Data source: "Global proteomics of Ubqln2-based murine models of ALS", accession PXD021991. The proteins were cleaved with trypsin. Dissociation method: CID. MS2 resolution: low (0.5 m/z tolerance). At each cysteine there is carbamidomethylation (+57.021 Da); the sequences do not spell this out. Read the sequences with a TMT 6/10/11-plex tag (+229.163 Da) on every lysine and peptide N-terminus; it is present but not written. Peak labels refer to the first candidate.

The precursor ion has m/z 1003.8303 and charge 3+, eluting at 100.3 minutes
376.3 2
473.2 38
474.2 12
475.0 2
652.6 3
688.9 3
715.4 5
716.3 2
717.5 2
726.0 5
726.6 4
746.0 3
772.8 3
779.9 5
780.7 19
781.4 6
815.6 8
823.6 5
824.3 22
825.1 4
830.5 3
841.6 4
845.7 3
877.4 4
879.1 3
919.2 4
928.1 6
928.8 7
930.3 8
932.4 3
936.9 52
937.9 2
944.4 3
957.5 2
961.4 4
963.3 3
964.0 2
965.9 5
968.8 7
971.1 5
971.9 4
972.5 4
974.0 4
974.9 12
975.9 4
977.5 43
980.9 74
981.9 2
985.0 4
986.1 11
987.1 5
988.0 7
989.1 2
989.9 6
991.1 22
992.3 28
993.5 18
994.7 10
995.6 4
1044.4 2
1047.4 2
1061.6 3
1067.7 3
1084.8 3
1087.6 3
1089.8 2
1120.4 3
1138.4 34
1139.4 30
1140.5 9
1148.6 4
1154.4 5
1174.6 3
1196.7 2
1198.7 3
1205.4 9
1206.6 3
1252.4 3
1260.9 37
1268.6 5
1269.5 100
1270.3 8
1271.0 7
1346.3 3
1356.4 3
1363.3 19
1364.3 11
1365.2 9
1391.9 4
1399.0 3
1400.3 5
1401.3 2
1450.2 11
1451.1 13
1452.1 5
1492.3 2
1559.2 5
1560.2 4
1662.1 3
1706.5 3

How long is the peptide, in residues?
Residues: 24.

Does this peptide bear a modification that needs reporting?
No, nothing to report.

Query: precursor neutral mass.
The neutral mass is 3008.469 Da, from (m/z − 1.00728) × 3.

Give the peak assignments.
* 473.2 = y2 +PK
* 930.3 = y6
* 780.7 = y12²⁺
* 824.3 = y13²⁺ +S
* 936.9 = y15²⁺ +PQ
* 877.4 = b7
* 991.1 = b8 +N
* 1138.4 = b9 +F
* 1363.3 = b11 +PQ
* 974.9 = b17²⁺
* 1205.4 = b21²⁺
* 1269.5 = b22²⁺ +Q
* 1120.4 = b9-H2O
* 474.2 = y2 M+1
* 1139.4 = b9 M+1
* 1364.3 = b11 M+1

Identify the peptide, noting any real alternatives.
AGPGTTYNFPQSPSANEMTNNQPK, probability 0.99